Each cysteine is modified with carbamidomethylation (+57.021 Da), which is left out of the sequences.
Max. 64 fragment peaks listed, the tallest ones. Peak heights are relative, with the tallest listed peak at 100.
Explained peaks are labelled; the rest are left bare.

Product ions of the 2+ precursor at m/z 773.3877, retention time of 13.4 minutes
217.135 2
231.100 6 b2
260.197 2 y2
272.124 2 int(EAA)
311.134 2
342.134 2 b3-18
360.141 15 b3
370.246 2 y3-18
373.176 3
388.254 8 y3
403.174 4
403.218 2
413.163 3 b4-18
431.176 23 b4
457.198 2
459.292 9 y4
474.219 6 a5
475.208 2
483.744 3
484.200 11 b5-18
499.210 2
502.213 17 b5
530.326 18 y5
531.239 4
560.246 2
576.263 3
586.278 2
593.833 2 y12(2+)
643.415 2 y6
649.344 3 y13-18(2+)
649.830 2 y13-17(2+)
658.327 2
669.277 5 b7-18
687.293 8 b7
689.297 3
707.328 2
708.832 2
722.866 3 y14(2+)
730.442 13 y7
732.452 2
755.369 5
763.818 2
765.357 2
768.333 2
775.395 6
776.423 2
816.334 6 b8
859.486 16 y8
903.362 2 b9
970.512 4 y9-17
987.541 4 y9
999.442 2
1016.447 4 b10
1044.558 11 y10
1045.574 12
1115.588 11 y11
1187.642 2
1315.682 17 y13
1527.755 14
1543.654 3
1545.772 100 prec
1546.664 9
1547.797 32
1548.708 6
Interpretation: TEEAAGQESIAAQLK (99%)
Bond coverage: 13 of 14 | Protein match: Anion transporter (Amuc_0859, B2UQF7) | Neutral mass: 1544.761 Da

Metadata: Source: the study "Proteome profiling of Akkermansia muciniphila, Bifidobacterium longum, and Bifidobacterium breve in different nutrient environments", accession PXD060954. This sample is of Akkermansia muciniphila ATCC BAA-835 origin. Sample details: strain: ATCC BAA-835; treatment: monoculture; medium: BHI base medium; material: cell pellet; time: 24 h. Cleavage enzyme: trypsin. Spectrometer: timsTOF Pro.